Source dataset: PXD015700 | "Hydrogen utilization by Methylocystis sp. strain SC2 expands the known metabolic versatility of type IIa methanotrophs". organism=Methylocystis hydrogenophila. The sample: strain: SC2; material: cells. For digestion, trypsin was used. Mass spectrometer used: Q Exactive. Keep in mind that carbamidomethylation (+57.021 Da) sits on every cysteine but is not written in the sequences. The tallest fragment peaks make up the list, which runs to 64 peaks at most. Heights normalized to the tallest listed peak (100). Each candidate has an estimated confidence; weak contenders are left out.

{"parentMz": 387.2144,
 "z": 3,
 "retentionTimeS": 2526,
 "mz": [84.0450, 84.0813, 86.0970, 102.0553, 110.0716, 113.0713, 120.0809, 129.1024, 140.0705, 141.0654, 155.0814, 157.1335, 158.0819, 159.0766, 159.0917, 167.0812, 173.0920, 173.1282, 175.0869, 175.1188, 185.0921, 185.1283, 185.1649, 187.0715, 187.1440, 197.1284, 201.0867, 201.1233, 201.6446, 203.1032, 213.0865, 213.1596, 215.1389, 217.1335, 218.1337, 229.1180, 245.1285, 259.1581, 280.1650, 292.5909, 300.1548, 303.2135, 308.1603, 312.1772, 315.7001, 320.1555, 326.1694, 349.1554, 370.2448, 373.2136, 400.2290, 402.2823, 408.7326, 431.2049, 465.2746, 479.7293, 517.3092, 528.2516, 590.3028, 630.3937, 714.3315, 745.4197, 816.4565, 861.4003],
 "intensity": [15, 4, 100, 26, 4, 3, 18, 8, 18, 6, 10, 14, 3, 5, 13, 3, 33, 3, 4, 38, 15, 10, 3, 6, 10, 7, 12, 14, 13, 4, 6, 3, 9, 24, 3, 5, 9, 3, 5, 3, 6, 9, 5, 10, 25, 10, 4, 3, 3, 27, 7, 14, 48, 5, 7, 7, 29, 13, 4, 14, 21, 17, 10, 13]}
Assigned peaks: 175.1188: y1 +R, 303.2135: y2 +K, 402.2823: y3 +V, 201.6446: y3^2, 517.3092: y4 +D, 259.1581: y4^2, 630.3937: y5 +I, 315.7001: y5^2, 745.4197: y6 +D, 373.2136: y6^2, 816.4565: y7 +A, 408.7326: y7^2, 465.2746: y8^2 +L, 213.0865: b2-H2O, 326.1694: b3-H2O, 102.0553: a1, 203.1032: a2, 157.1335: int. LA-CO, 159.0766: int. AD-CO, 185.1283: int. LA, 187.0715: int. AD, 187.1440: int. TL-CO, 197.1284: int. TL-H2O, 201.1233: int. DI-CO, 215.1389: int. TL, 229.1180: int. DI, 300.1548: int. LAD, 84.0450: Imm-E-H2O, 84.0813: Imm-K-NH3, 86.0970: Imm-L/I
Top candidate: ETLADIDVKR
Confidence in the match: almost certain
Alternative assignments: none
Modified residues: none
Theoretical neutral mass: 1158.6245 Da
Mass error: -2.7 ppm
Intensity explained: 62%
Cleavages seen: 8 of 9
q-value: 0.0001
Measured neutral mass: 1158.621 Da
Residues whose order the peaks leave open: E1-T2